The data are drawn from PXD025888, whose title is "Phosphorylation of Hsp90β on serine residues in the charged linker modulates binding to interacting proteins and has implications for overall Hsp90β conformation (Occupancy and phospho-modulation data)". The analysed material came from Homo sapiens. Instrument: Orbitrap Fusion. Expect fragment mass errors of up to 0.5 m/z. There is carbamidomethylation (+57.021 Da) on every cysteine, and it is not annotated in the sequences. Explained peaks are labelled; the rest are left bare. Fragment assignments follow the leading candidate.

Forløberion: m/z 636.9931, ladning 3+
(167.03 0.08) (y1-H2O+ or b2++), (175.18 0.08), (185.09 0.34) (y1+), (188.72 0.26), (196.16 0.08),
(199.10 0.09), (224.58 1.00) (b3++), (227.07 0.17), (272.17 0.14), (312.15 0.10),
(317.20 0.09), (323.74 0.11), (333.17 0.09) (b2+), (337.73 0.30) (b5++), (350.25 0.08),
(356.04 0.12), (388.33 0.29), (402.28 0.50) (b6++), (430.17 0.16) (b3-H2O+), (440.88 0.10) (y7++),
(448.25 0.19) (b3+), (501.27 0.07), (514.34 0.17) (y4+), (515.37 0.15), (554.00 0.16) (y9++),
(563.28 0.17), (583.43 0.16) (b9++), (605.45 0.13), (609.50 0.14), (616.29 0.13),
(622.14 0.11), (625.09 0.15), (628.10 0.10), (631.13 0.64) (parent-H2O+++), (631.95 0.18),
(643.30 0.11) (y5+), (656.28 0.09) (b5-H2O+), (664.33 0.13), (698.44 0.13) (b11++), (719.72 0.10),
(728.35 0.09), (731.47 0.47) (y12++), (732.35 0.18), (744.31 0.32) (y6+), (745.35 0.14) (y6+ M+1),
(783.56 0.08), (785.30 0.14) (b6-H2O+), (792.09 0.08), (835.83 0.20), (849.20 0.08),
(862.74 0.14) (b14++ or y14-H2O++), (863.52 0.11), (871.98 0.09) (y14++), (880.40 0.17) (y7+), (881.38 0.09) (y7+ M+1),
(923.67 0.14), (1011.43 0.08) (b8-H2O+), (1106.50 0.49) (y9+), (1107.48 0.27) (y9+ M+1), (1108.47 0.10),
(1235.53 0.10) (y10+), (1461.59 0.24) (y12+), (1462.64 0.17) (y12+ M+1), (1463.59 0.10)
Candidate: R[+10.0083]R[+10.0083]DPEEPEK[+8.0142]TELSER[+10.0083] [99%]
Chemical formula: C52[13C]24H127N11[15N]14O30 | Calculated monoisotopic mass: 1907.9571 Da | Mass error: +0.2 ppm | Intensity explained: 62% | Bonds covered: 10 of 14 | From protein: Peptidylprolyl isomerase domain and WD repeat-containing protein 1 (PPWD1, Q96BP3) | Protein positions: 16-30 | Precursor neutral mass: 1907.957 Da | Residues the ladder does not order: P4-E5, P7-E8, L12-E14